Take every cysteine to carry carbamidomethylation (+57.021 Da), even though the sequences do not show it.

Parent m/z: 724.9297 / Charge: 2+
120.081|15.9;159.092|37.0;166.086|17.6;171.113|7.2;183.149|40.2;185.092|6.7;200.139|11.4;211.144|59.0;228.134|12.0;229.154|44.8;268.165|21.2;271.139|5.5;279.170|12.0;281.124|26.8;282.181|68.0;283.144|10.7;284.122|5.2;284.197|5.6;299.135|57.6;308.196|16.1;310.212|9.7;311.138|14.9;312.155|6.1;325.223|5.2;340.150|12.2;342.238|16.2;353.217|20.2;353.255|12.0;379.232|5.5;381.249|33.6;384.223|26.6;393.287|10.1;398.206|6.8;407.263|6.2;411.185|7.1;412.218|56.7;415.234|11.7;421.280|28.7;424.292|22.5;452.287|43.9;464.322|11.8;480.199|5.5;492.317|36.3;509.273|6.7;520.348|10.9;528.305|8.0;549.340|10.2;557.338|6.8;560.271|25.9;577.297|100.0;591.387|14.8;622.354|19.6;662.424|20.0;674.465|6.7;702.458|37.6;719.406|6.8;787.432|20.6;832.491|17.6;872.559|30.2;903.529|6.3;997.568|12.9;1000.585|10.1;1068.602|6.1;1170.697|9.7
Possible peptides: {"VAPLAPLPIPSNLF": 0.99}
Modified residues: none; Calculated mass: 1447.8439 Da; Mass error: +0.7 ppm; Backbone bonds with an ion: 9 of 13; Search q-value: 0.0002; Source protein: Protein transport protein Sec16A (SEC16A, O15027); Position in protein: 2215-2228; Order taken from the database: V1-A2, P8-I9, P10-N12
Peak labels:
m/z 577.297: y5
m/z 282.181: internal-APL
m/z 299.135: internal-PSN
m/z 412.218: internal-IPSN
m/z 452.287: b5
m/z 492.317: internal-PLAPL
m/z 381.249: b4
m/z 872.559: b9
m/z 421.280: internal-PLPI
m/z 281.124: internal-PSN-H2O
m/z 560.271: y5-NH3
m/z 424.292: a5
m/z 268.165: b3
m/z 787.432: y7
m/z 353.217: internal-APLA
m/z 662.424: b7
m/z 622.354: internal-PIPSNL
m/z 166.086: y1
m/z 308.196: internal-PLP
m/z 120.081: immonium F
m/z 997.568: y9
m/z 279.170: y2
m/z 353.255: a4
m/z 549.340: b6
m/z 1170.697: b12
m/z 171.113: b2
m/z 509.273: internal-PIPSN
m/z 1068.602: y10
m/z 379.232: internal-PLAP

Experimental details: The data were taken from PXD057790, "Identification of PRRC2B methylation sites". The sample was taken from Homo sapiens. Experimental condition: strain: HEK 293T; extract: chymotrypsin digest. The protein sample was treated with chymotrypsin for digestion. The measurements used Q Exactive as the mass spectrometer and HCD for fragmentation.